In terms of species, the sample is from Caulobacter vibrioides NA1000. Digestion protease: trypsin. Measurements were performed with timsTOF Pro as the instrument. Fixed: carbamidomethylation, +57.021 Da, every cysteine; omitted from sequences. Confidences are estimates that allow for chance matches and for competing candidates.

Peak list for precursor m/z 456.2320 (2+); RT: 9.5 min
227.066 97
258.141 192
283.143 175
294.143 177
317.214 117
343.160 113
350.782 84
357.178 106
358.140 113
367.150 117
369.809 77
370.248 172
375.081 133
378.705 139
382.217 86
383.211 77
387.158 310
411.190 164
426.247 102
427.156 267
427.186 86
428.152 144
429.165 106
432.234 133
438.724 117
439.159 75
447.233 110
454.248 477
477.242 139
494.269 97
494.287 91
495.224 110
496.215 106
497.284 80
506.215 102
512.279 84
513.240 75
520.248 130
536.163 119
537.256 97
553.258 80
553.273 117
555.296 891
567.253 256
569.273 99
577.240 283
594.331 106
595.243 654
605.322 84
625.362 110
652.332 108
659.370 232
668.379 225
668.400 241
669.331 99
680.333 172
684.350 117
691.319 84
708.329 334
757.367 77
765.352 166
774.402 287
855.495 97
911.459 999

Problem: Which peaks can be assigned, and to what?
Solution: {"y3 +IGK": 317.214, "y7": 659.370, "y8 +D": 774.402, "b4": 427.156, "b6 +PA": 595.243, "b7 +I": 708.329, "b8 +G": 765.352, "y8-NH3": 757.367, "b6-H2O": 577.240, "a6": 567.253, "a7": 680.333, "p": 911.459, "internal-SSPA": 343.160}

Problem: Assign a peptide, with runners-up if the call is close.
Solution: HDSSPAIGK - 0.99

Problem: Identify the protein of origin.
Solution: Alkyl hydroperoxide reductase C (CCNA_03012, A0A0H3CDP2), residues 83 to 91.

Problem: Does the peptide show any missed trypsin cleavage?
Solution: None.

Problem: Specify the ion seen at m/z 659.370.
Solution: m/z 659.370 represents y7, namely the last 7 residues (SSPAIGK), charge 1+.

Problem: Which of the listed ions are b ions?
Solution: b4, b6, b7 and b8.